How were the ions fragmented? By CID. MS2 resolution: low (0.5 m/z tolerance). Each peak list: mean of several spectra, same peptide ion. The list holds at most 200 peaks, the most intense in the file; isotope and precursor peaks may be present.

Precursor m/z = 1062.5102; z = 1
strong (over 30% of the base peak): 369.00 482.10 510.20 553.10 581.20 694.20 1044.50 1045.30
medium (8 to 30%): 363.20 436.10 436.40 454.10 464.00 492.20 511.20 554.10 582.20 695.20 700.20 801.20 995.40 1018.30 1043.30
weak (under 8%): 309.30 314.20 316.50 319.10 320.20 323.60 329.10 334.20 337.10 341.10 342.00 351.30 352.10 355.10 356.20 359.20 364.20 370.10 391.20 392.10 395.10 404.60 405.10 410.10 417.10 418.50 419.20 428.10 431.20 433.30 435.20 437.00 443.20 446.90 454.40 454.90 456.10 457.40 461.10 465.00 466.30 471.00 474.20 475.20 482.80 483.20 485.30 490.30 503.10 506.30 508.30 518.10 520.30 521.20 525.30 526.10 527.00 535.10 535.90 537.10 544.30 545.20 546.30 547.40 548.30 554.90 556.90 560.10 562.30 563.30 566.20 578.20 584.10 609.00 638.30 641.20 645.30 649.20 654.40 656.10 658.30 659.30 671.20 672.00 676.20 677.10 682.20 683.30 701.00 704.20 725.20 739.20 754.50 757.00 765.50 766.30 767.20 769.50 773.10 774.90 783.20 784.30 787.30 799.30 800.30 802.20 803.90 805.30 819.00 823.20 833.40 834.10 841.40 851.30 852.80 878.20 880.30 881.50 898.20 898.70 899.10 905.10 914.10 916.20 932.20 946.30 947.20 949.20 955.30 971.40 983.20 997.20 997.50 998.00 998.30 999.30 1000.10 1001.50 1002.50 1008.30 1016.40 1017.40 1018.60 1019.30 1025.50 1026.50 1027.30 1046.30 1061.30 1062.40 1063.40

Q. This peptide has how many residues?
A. It has 9 residues.

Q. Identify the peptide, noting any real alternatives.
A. Q[Gln->pyro-Glu]QEIAFTDK
Match probability: 99%

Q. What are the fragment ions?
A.
| m/z | ion |
|---|---|
| 363.20 | y3 |
| 510.20 | y4 |
| 581.20 | y5 |
| 694.20 | y6 |
| 369.00 | b3 |
| 482.10 | b4 |
| 553.10 | b5 |
| 700.20 | b6 |
| 801.20 | b7 |
| 492.20 | y4-H2O |
| 464.00 | b4-H2O |
| 454.10 | a4 |
| 1044.50 | p-H2O |
| 364.20 | y3 isotope |
| 370.10 | b3 isotope |
| 465.00 | b4-H2O isotope |
| 511.20 | y4 isotope |
| 554.10 | b5 isotope |
| 582.20 | y5 isotope |
| 695.20 | y6 isotope |
| 802.20 | b7 isotope |

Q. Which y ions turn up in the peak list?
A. y3, y4, y5 and y6.